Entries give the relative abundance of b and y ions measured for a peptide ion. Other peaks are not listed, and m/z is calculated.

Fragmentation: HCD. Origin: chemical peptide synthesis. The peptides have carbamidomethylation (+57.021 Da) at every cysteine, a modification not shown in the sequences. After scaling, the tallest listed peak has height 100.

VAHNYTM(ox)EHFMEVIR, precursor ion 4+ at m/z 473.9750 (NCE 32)
175.1190[100] [y1] 288.2030[76] [y2] 387.2714[62] [y3] 516.3140[59] [y4] 794.4229[59] [y6]
604.2836[48] [y9 2+] 647.3545[48] [y5] 466.2446[38] [y7 2+] 574.9291[38] [y13 3+] 308.1717[31] [b3]
171.1128[28] [b2] 654.8074[28] [y10 2+] 422.2146[24] [b4] 550.2349[24] [b9 2+] 598.6081[24] [y14 3+]
793.3605[24] [y12 2+] 736.3391[21] [y11 2+] 623.7691[17] [b10 2+] 931.4818[17] [y7] 585.2780[14] [b5]
962.4036[7] [b8]

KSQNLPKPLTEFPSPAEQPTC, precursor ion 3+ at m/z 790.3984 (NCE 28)
377.1489[100] [y3] 179.0485[51] [y1] 997.0231[39] [b18 2+] 280.0962[24] [y2] 784.4276[19] [b14 2+]
932.9938[18] [b17 2+] 571.3198[14] [b5] 868.4725[12] [b16 2+] 1383.7631[11] [b12] 692.3852[8] [b12 2+]
796.4676[7] [b7] 505.2075[5] [y4] 1567.8479[5] [b14] 1096.0734[4] [b20 2+] 1236.6947[4] [b11]
668.3726[3] [b6] 740.9116[3] [b13 2+] 802.3400[3] [y7] 618.8510[2] [b11 2+] 986.4247[2] [y9]
832.9540[1] [b15 2+] 1006.6044[1] [b9]

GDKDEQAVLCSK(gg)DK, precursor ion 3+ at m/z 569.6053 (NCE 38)
751.3403[100] [y5] 864.4244[85] [y6] 591.3097[76] [y4] 744.3159[71] [b7] 673.2787[29] [b6]
843.3843[27] [b8] 504.2776[25] [y3] 416.1776[19] [b4] 545.2202[19] [b5] 963.4928[15] [y7]
262.1397[14] [y2] 147.1128[9] [y1] 301.1506[9] [b3] 372.6616[9] [b7 2+] 376.1738[8] [y5 2+]
337.1430[7] [b6 2+] 173.0557[4] [b2] 432.7158[3] [y6 2+]

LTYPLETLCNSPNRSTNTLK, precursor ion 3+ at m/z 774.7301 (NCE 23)
972.9940[100] [y17 2+] 1054.5256[27] [y18 2+] 215.1390[12] [b2] 867.9256[9] [y15 2+] 803.4043[8] [y14 2+]
924.4515[7] [b16 2+] 1105.0496[6] [y19 2+] 752.8805[3] [y13 2+] 378.2024[2] [b3] 696.3384[2] [y12 2+]
147.1128[1] [y1]

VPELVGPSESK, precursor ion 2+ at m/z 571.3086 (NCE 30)
521.7744[100] [y10 2+] 604.2937[45] [y6] 703.3621[30] [y7] 816.4462[27] [y8] 945.4888[25] [y9]
439.2551[17] [b4] 234.1448[10] [y2] 326.1711[10] [b3] 547.2722[10] [y5] 1042.5415[10] [y10]
197.1284[9] [b2] 538.3235[5] [b5] 147.1128[2] [y1] 595.3450[1] [b6] 908.4724[1] [b9]

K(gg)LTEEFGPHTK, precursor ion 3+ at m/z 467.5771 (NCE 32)
539.2936[100] [y5] 686.3621[58] [y6] 482.2722[49] [y4] 815.4046[28] [y7] 715.3621[26] [b5]
343.6847[25] [y6 2+] 385.2194[24] [y3] 248.1605[22] [y2] 356.2292[21] [b2] 270.1505[20] [y5 2+]
523.2511[19] [y9 2+] 586.3195[19] [b4] 457.2769[17] [b3] 241.6397[12] [y4 2+] 944.4472[12] [y8]
1045.4949[12] [y9] 147.1128[10] [y1] 579.7931[8] [y10 2+] 472.7273[4] [y8 2+] 1158.5790[3] [y10]
408.2060[2] [y7 2+] 862.4305[2] [b6] 919.4520[2] [b7] 193.1133[1] [y3 2+] 358.1847[1] [b5 2+]
577.2855[1] [b9 2+]

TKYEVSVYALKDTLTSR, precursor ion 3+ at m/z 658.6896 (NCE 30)
872.9594[100] [y15 2+] 230.1499[36] [b2] 791.4278[33] [y14 2+] 692.3574[25] [y6] 726.9065[23] [y13 2+]
677.3723[22] [y12 2+] 820.4523[19] [y7] 1167.6368[14] [y10] 1004.5735[13] [y9] 933.5364[12] [y8]
577.3304[11] [y5] 393.2133[10] [b3] 584.3220[9] [y10 2+] 410.7298[6] [y7 2+] 633.8563[6] [y11 2+]
502.7904[4] [y9 2+] 522.2559[4] [b4] 806.4351[4] [b14 2+] 807.4247[4] [b7] 1353.7373[4] [y12]
363.1987[3] [y3] 476.2827[3] [y4] 621.3243[3] [b5] 1041.5251[3] [b9] 175.1190[2] [y1]
467.2718[2] [y8 2+] 708.3563[2] [b6] 970.4880[2] [b8] 1154.6093[2] [b10] 1266.7052[2] [y11]
1452.8057[1] [y13]